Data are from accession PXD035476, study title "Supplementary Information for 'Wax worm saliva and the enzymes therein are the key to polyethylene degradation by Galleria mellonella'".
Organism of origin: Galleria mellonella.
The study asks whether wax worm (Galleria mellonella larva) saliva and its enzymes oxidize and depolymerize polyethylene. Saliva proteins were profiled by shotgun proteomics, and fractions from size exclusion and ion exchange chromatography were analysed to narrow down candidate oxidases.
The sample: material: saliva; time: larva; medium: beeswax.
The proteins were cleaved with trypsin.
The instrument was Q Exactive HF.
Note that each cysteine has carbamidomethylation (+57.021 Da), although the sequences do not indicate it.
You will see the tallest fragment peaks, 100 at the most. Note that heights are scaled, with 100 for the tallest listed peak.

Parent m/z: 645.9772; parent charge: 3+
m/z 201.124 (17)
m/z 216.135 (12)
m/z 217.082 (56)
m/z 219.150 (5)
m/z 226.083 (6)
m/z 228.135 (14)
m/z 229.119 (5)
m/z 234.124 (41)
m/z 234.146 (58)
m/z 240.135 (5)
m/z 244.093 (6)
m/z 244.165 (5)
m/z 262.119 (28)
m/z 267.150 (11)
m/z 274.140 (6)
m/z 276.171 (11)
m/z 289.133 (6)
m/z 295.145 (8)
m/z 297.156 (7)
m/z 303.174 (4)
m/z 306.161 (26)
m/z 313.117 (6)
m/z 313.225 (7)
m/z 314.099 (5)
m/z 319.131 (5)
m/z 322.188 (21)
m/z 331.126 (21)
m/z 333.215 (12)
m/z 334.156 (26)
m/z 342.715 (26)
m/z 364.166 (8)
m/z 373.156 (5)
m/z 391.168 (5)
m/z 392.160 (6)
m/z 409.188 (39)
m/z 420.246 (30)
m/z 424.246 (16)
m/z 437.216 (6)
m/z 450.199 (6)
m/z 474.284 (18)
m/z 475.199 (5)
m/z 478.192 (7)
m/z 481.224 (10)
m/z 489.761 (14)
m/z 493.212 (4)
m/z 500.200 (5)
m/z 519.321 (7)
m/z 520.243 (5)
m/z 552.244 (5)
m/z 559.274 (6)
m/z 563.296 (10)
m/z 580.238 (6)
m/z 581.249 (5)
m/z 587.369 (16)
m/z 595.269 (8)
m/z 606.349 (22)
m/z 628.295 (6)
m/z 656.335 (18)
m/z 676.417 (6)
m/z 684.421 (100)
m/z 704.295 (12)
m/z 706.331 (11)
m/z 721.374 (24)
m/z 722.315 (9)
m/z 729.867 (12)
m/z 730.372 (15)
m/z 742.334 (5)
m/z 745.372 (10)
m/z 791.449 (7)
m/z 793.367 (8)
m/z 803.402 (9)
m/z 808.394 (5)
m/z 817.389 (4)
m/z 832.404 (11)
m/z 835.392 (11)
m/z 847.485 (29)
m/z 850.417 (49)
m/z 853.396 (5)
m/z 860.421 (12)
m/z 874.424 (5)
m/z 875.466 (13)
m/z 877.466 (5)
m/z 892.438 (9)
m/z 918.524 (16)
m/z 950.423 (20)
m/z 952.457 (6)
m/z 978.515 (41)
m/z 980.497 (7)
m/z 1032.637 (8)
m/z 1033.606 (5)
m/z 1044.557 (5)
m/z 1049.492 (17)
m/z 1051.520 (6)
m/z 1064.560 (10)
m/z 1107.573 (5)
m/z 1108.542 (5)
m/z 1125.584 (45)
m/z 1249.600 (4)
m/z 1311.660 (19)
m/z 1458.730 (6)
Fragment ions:
mz,ion
234.146,y2 +SK
333.215,y3 +V
420.246,y4 +S
519.321,y5 +V
606.349,y6 +S
721.374,y7 +D
850.417,y8 +E
978.515,y9 +K
489.761,y9 2+
1125.584,y10 +F
563.296,y10 2+
1311.660,y11 +W
656.335,y11 2+
1458.730,y12 +F
729.867,y12 2+
803.402,y13 2+ +F
860.421,y14 2+ +N
217.082,b2 +SE
331.126,b3 +N
478.192,b4 +F
216.135,y2-H2O
832.404,y8-H2O
1107.573,y10-H2O
313.117,b3-H2O
314.099,b3-NH3
450.199,a4
274.140,SVS internal
409.188,NFF internal
481.224,FFW internal
520.243,FKED internal
595.269,NFFW internal
628.295,FFWF internal
730.372,y12 2+ iso1
Peptide call: SENFFWFKEDSVSVSK
Confidence: firm
Alternatives: none close
PTMs: none
Chemical formula: C90H126N20O28
Theoretical neutral mass: 1934.9050 Da
Mass error: +2.4 ppm
Intensity explained: 44%
Bonds covered: 13 of 15
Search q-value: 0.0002
Neutral mass: 1934.910 Da